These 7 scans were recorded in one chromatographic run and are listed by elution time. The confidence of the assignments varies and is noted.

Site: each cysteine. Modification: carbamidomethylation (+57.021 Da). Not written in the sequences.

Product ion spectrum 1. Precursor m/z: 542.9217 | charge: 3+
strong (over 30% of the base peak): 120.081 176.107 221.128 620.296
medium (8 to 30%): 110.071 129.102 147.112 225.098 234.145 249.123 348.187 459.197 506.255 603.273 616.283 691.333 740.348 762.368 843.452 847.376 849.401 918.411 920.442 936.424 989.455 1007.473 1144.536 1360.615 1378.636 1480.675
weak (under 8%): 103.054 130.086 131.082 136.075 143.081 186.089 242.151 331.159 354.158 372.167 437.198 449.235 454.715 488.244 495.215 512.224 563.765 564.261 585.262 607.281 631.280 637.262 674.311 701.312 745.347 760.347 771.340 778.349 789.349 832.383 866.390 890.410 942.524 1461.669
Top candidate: FTFSHSASAANGTNSK
Confidence: 99%
Mods: none
Chemical formula: C69H103N21O25
Calculated mass: 1625.7434 Da
Bond coverage: 14 of 15
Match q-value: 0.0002
Order not fixed by the main ion series: H5-S6
Peak assignments: 120.081 = Imm-F, 620.296 = y6, 221.128 = a2, 691.333 = y7, 506.255 = y5, 1144.536 = y12, 849.401 = y9, 249.123 = b2, 1378.636 = y14, 110.071 = Imm-H, 920.442 = y10, 847.376 = b8-H2O, 225.098 = SH internal, 234.145 = y2, 348.187 = y3, 603.273 = y6-NH3, 989.455 = b10-H2O, 740.348 = y15^2, 762.368 = y8, 616.283 = y13^2, 918.411 = b9-H2O, 936.424 = b9, 1360.615 = y14-H2O, 129.102 = y1-H2O, 147.112 = y1, 459.197 = FSHS internal, 564.261 = y12-NH3^2, 674.311 = y7-NH3, 832.383 = y9-NH3, 563.765 = y12-H2O^2, 331.159 = y3-NH3, 778.349 = b7, 1461.669 = y15-H2O, 186.089 = AN internal, 449.235 = y4, 631.280 = b13-H2O^2, 488.244 = y5-H2O, 745.347 = y8-NH3, 372.167 = FSH internal, 607.281 = y13-H2O^2, 143.081 = AA internal, 354.158 = b6^2, 760.347 = b7-H2O, 130.086 = y1-NH3

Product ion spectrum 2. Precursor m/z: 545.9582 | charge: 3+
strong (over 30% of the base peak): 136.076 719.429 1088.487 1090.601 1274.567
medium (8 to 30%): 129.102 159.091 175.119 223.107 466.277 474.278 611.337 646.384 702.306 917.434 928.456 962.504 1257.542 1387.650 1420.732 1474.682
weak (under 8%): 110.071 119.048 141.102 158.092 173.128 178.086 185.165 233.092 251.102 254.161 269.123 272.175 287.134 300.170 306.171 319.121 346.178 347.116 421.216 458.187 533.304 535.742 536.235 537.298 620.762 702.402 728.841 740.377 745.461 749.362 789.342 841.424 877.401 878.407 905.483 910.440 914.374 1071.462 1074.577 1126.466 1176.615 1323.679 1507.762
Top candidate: KSPFSGPTDPRPPPR
Confidence: 99%
Mods: none
Chemical formula: C73H114N22O21
Calculated mass: 1634.8529 Da
Bond coverage: 8 of 14
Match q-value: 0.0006
Order not fixed by the main ion series: S5-D9, P10-R11
Peak assignments: 719.429 = y6, 917.434 = b9, 175.119 = y1, 466.277 = y4, 1420.732 = y13, 1507.762 = y14, 254.161 = y2-H2O, 1176.615 = y11, 272.175 = y2, 1323.679 = y12, 702.402 = y6-NH3, 158.092 = y1-NH3
Likely co-fragmented peptide: YSIWCSTEHGNKR (3+, m/z 546.59): 251.102 = b2, 474.278 = y4, 611.337 = y5, 740.377 = y6, 841.424 = y7, 928.456 = y8, 1088.487 = y9, 1274.567 = y10, 1387.650 = y11, 1474.682 = y12

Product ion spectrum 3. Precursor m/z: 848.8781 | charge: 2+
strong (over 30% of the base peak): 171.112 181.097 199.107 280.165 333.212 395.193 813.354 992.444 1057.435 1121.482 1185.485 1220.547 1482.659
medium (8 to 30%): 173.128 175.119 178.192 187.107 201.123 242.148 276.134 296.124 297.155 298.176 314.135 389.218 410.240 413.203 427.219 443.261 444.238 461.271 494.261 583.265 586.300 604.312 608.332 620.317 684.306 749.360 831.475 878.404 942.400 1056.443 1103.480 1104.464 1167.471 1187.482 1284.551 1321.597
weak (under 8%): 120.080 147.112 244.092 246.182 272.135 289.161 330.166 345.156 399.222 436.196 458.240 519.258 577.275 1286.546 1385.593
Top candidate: VDPTVENEETFM[Oxidation]NR
Confidence: 99%
Mods: oxidation on M12
Chemical formula: C70H109N19O28S
Calculated mass: 1695.7410 Da
Bond coverage: 12 of 13
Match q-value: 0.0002
Order not fixed by the main ion series: V1-D2
Peak assignments: 1121.482 = y9-CH4SO, 1185.485 = y9, 1220.547 = y10-CH4SO, 992.444 = y8-CH4SO, 395.193 = b4-H2O, 1482.659 = y12, 280.165 = PTV-H2O internal, 813.354 = y6, 1284.551 = y10, 1056.443 = y8, 942.400 = y7, 749.360 = y6-CH4SO, 878.404 = y7-CH4SO, 684.306 = y5, 620.317 = y5-CH4SO, 1167.471 = y9-H2O, 1321.597 = y11-CH4SO, 296.124 = DPT-H2O internal, 298.176 = PTV internal, 314.135 = DPT internal, 175.119 = y1, 427.219 = PTVE internal, 187.107 = a2, 583.265 = y4, 494.261 = b5-H2O, 413.203 = b4, 289.161 = y2, 330.166 = TVE internal, 120.080 = Imm-F, 436.196 = y3, 1385.593 = y11, 272.135 = y2-NH3

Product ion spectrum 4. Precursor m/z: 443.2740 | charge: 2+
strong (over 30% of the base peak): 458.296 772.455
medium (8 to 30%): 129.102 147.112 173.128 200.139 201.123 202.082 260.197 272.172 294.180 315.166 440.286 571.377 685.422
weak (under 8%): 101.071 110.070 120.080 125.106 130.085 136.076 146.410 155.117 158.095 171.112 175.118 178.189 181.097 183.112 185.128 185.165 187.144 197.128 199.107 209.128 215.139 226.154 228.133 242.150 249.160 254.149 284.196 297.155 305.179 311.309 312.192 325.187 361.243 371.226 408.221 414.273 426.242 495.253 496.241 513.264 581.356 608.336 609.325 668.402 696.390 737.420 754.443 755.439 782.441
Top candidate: LSNIPTIK
Confidence: 50%
Other candidates: ISNIPTIK (prob. 50%)
I/L variants: identical fragment masses.
Peak assignments for the first candidate: 458.296 = y4, 772.455 = y7, 173.128 = a2, 685.422 = y6, 294.180 = IPT-H2O internal, 440.286 = y4-H2O, 571.377 = y5, 129.102 = y1-H2O, 201.123 = b2, 147.112 = y1, 260.197 = y2, 315.166 = b3, 200.139 = NI-CO internal, 202.082 = SN internal, 199.107 = PT internal, 312.192 = IPT internal, 181.097 = PT-H2O internal, 228.133 = NI internal, 297.155 = b3-H2O, 183.112 = b2-H2O, 361.243 = y3, 130.085 = y1-NH3, 754.443 = y7-H2O, 187.144 = TI-CO internal, 197.128 = TI-H2O internal, 215.139 = TI internal, 171.112 = PT-CO internal, 609.325 = b6-NH3, 325.187 = NIP internal, 668.402 = y6-NH3, 608.336 = b6-H2O

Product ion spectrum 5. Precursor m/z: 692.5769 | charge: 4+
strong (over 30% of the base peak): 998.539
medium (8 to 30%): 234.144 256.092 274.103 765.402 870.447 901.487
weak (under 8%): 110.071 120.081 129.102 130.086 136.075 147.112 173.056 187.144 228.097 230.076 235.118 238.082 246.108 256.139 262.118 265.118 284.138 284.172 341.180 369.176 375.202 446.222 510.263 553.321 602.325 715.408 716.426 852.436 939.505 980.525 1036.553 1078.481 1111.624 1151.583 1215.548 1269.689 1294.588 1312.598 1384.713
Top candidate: YENNYNAVFNLLPHTENHSPEHK
Confidence: 90%
Mods: none
Chemical formula: C123H175N35O39
Calculated mass: 2766.2786 Da
Bond coverage: 6 of 22
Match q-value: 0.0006
Order not fixed by the main ion series: Y1-L12, T15-S19, P20-E21
Peak assignments: 1312.598 = y11, 136.075 = Imm-Y, 120.081 = Imm-F, 1294.588 = y11-H2O, 129.102 = y1-H2O, 147.112 = y1, 110.071 = Imm-H, 265.118 = a2, 510.263 = y4, 1215.548 = y10, 1078.481 = y9, 284.172 = y2, 130.086 = y1-NH3

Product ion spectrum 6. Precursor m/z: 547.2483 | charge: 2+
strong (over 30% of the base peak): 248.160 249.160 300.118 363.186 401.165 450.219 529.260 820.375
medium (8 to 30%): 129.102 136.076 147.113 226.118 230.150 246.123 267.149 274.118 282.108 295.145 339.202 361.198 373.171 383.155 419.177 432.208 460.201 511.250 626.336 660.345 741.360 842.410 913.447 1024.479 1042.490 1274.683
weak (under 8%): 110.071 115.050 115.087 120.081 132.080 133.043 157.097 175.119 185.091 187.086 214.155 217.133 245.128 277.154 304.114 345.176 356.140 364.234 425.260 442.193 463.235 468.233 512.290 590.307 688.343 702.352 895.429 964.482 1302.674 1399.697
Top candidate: SWCALDWR
Confidence: 90%
Mods: only the fixed ones
Chemical formula: C49H68N14O13S
Calculated mass: 1092.4811 Da
Bond coverage: 4 of 7
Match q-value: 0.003
Order not fixed by the main ion series: S1-W2, A4-D6
Peak assignments: 820.375 = y6, 361.198 = y2, 660.345 = y5, 246.123 = a2, 274.118 = b2, 175.119 = y1, 133.043 = Imm-C(cam)

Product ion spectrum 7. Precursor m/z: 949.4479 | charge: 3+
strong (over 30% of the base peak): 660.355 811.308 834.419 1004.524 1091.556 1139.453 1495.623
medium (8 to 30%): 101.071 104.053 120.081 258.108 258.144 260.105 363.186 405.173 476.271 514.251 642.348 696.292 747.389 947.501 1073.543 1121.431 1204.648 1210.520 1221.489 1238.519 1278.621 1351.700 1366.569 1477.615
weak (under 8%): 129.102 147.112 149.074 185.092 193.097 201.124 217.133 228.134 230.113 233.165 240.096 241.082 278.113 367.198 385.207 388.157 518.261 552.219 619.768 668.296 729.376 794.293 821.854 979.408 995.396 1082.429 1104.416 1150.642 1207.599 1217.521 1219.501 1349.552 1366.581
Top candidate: MQQNGHDPSSGVQEFISGISSPSLSEK
Confidence: 99%
Mods: none
Chemical formula: C119H188N34O45S
Calculated mass: 2845.3189 Da
Bond coverage: 19 of 26
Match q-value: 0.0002
Order not fixed by the main ion series: M1-Q2, Q3-H6, P8-S9, P22-S23, S25-E26
Peak assignments: 1091.556 = y11, 660.355 = y6, 834.419 = y8, 1004.524 = y10, 811.308 = b7, 1495.623 = b14, 1139.453 = b11, 1238.519 = b12, 747.389 = y7, 258.108 = QE internal, 1204.648 = y12, 1210.520 = a12, 363.186 = y3, 120.081 = Imm-F, 260.105 = b2, 947.501 = y9, 1477.615 = b14-H2O, 1121.431 = b11-H2O, 476.271 = y4, 101.071 = Imm-Q, 1351.700 = y13, 696.292 = b6, 1073.543 = y11-H2O, 405.173 = QEF internal, 642.348 = y6-H2O, 104.053 = Imm-M, 258.144 = y2-H2O, 514.251 = PSLSE internal, 1221.489 = b12-NH3, 129.102 = y1-H2O, 1082.429 = b10, 147.112 = y1, 995.396 = b9, 240.096 = QE-H2O internal, 794.293 = b7-NH3, 821.854 = b15^2, 729.376 = y7-H2O, 385.207 = ISSP internal, 228.134 = VQ internal, 518.261 = QEFI internal, 619.768 = b12^2, 201.124 = IS internal, 1366.581 = b13, 185.092 = PS internal, 230.113 = QE-CO internal, 1349.552 = b13-NH3, 668.296 = a6

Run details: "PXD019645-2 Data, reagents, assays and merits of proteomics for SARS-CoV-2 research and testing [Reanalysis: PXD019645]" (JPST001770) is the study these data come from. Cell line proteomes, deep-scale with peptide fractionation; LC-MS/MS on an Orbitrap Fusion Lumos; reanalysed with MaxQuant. Peptides were produced with trypsin as the protease. The experiment used Orbitrap Fusion Lumos as its mass spectrometer.